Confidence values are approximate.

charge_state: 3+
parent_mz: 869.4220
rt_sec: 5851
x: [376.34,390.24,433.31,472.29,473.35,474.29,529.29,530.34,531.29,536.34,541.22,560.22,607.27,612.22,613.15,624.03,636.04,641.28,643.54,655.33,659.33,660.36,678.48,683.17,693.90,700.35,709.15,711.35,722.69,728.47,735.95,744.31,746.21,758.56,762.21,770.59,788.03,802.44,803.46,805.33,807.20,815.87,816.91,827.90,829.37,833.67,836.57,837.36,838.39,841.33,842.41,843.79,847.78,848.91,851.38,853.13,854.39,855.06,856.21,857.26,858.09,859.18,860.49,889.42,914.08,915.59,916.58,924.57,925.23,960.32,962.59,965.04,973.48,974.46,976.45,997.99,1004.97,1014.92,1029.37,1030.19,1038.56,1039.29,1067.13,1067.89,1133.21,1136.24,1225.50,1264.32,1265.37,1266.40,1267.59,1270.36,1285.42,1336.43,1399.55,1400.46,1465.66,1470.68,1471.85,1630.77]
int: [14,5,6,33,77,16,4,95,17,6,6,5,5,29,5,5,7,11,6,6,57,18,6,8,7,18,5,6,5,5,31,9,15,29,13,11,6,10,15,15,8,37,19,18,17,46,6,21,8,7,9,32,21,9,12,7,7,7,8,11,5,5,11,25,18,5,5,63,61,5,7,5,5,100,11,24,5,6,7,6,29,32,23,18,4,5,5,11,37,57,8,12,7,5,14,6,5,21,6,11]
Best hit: (tmt)-C(cam)C(triox)AADDK(tmt)EAC(cam)FAVEGPK(tmt)
Match probability: 0.90
Chemical formula: C100[13C]12H179N24[15N]3O37S3 | Intensity explained: 49% | Neutral mass: 2605.244 Da | Residues whose order the peaks leave open: K7-E8
Fragment ions: [(376.34, "y1+"), (473.35, "y2+"), (530.34, "y3+"), (659.33, "y4+"), (758.56, "y5+"), (829.37, "y6+"), (976.45, "y7+"), (847.78, "y11++"), (962.59, "y13++"), (997.99, "y14++"), (390.24, "b1+"), (541.22, "b2+"), (612.22, "b3+"), (1399.55, "b8+"), (700.35, "b8++"), (1470.68, "b9+"), (735.95, "b9++"), (1630.77, "b10+"), (815.87, "b10++"), (889.42, "b11++"), (925.23, "b12++"), (974.46, "b13++"), (1039.29, "b14++"), (655.33, "a4+"), (474.29, "y2+ isotope"), (531.29, "y3+ isotope"), (613.15, "b3+ isotope"), (660.36, "y4+ isotope"), (1400.46, "b8+ isotope"), (1471.85, "b9+ isotope")]

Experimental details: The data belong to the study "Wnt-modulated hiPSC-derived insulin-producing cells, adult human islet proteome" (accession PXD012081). Source organism: Homo sapiens. Sample conditions: run type: fraction series; material: hiPSC-derived pancreatic endocrine cells and adult pancreatic islets (mixed in TMT pool); extract: basic pH reversed-phase peptide fraction. Peptides were generated by digestion with trypsin. How were the spectra acquired? On Orbitrap Fusion, using CID. MS2 resolution: low (0.5 m/z tolerance).